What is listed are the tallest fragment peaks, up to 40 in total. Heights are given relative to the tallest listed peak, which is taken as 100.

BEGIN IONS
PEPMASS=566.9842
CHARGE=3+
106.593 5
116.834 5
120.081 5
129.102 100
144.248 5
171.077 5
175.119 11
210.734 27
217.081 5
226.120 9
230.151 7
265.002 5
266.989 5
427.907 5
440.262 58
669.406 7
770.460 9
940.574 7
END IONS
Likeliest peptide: TDKVESVGLTTKPPAR 90%
Mods: none
Protein: DNA topoisomerase (topB, Q0K5G1)
Order taken from the database: T1-D2, K3-V7, G8-L9, T11-K12, P13-A15
Explained peaks: y1 at 175.119 | y4 at 440.262 | y6 at 669.406 | y7 at 770.460 | y9 at 940.574 | b2 at 217.081

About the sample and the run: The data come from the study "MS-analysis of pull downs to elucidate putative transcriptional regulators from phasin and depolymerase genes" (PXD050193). The sample originates from Cupriavidus necator H16. Biotinylated promoter DNA on streptavidin magnetic beads pulled down proteins from French-press lysates. Eluates were separated by SDS-PAGE, then in-gel reduced, alkylated and trypsin-digested, and desalted on C18 StageTips. Analysis used a 50 cm C18 nanoLC column on a Q Exactive HF, DDA top10 HCD. Sample details: strain: Re2058/pCB113 (derived from H16); material: promoter pull-down eluate from crude protein extract; medium: mineral salts medium with canola oil and urea; treatment: promoter DNA pull-down. The digestion used trypsin. MS used: Q Exactive HF. The peak lists were processed by MaxQuant, which moves fragments of known charge to their 1+ m/z.